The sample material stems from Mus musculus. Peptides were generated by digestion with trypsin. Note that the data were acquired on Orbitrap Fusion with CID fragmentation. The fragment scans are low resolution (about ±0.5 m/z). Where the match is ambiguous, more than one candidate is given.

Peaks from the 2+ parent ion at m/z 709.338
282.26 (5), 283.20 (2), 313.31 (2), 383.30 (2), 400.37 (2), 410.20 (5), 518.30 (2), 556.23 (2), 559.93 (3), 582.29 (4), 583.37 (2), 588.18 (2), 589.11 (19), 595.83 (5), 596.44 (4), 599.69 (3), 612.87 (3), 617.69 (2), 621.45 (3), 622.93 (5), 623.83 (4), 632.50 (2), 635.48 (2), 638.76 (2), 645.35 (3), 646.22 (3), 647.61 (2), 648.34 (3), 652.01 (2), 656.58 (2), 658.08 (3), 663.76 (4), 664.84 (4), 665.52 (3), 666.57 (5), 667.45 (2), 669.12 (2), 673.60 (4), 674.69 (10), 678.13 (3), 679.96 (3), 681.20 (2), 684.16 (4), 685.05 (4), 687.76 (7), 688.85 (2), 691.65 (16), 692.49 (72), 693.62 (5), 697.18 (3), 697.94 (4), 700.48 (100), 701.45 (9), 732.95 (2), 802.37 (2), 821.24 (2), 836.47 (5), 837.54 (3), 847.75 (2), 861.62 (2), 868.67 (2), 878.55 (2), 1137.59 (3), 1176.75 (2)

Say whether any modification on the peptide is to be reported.
Yes, it bears a heavy SILAC label on R15.

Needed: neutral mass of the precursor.
A neutral mass of 1416.661 Da follows from (m/z − 1.00728) × 2.

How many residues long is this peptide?
Peptide length = 15 residues.

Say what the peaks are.
282.26  y2+
410.20  y4+
621.45  y7+
589.11  y12++
582.29  b6+
692.49  b7-H2O+
700.48  precursor-H2O++
583.37  b6+ isotope
693.62  b7-H2O+ isotope

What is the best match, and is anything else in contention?
GPSPQDQSGPGGAPR[Label:13C(6)15N(4)]
Conf.: 0.95

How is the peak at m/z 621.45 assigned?
For m/z 621.45, the assignment is y7+: the last 7 residues (GPGGAPR), charge 1+.

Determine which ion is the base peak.
You are looking at precursor-H2O++ at m/z 700.48, which corresponds to the whole peptide after loss of water.

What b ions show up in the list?
b6.